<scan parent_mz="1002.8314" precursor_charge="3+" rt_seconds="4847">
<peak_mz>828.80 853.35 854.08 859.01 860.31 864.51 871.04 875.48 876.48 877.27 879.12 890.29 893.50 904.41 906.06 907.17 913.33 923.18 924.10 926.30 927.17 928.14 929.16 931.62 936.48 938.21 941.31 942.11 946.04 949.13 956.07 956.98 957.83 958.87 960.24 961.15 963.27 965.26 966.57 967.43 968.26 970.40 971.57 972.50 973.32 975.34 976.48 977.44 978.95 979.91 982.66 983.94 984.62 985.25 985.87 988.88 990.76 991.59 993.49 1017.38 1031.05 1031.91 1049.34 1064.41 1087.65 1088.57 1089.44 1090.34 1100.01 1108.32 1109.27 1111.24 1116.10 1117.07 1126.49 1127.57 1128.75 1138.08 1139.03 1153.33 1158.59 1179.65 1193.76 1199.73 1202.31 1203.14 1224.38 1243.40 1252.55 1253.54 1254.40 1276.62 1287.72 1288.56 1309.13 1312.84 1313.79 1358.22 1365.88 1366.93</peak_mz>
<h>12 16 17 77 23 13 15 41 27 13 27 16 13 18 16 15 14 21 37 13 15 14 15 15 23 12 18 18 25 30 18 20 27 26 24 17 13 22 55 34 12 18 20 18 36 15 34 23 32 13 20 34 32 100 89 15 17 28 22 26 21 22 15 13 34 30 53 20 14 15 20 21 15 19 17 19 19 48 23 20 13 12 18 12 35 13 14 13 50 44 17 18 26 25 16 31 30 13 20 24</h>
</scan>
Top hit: FQNLTQTLEFQYQALAN(deam)GVAQHAEQR, 30%; or anything else, 70%
Ions assigned: y17++ (966.57), y18++ (1031.05), y19++ (1087.65), y20++ (1138.08), y21++ (1202.31), y23++ (1309.13), b16++ (949.13), y22++ or b22++ (1252.55)

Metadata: The protease here was trypsin. These are CID spectra. Fragment m/z values are accurate only to about 0.5.